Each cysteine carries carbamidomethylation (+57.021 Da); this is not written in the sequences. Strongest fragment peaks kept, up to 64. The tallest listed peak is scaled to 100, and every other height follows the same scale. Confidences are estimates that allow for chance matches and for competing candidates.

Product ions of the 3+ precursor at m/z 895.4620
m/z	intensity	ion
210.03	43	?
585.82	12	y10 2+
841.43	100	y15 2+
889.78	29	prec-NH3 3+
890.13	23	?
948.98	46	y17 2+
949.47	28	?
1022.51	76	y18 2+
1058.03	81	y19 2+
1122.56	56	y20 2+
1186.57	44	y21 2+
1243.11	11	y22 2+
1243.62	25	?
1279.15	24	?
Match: KAIQEAFSQPGELDIDRVNAQQAR [0.90]
Chemical formula: C114H186N36O39
Calculated mass: 2683.3678 Da
Mass error: -1.3 ppm
Intensity explained: 76%
Bond coverage: 8 of 23
Protein match: DNA topoisomerase 1 (topA, Q88KZ9)
Residues: 151-174

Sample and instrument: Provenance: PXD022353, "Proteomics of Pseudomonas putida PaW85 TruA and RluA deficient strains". organism=Pseudomonas putida KT2440. Conditions of this sample: strain: PaW85 (KT2440 isogenic); material: whole cells; genotype: truA deletion; medium: M9 glucose + casamino acids; time: mid-log phase. Digestion of the proteins employed trypsin. What were the spectra measured on? LTQ Orbitrap XL.